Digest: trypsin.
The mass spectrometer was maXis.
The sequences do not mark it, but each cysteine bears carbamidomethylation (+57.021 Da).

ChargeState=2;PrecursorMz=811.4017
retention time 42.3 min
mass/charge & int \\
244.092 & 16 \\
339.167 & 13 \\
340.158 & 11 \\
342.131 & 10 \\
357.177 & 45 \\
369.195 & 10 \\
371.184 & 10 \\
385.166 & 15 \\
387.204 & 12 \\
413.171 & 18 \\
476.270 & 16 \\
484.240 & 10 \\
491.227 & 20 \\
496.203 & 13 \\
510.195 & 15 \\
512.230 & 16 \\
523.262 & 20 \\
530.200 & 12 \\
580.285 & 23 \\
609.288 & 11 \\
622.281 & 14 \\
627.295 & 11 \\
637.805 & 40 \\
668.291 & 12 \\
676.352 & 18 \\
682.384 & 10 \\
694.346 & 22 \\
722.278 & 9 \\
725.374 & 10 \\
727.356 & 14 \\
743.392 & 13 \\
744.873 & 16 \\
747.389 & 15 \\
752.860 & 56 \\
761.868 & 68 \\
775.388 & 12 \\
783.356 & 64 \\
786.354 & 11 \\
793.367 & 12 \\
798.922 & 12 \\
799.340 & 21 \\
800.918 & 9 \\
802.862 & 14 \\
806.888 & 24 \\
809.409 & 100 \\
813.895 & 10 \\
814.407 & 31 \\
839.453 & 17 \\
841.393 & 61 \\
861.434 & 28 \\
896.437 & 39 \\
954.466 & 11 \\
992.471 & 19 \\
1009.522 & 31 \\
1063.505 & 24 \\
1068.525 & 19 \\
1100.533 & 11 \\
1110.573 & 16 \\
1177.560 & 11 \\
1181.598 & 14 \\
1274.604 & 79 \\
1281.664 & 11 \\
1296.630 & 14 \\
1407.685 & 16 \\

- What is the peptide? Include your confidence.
  VPEDATLLYETQDK (0.99)

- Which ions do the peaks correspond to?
  342.131  PED internal
484.240  a5
512.230  b5
627.295  PEDATL internal
752.860  y13-18^2+
761.868  y13^2+
783.356  y6
839.453  b8
896.437  y7
1009.522  y8
1110.573  y9
1181.598  y10
1296.630  y11
1407.685  y12-18

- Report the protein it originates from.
  Protein NRT1/ PTR FAMILY 8.3 (NPF8.3, P46032), residues 281 to 294.

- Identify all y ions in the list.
  y6, y7, y8, y9, y10, y11 and y13.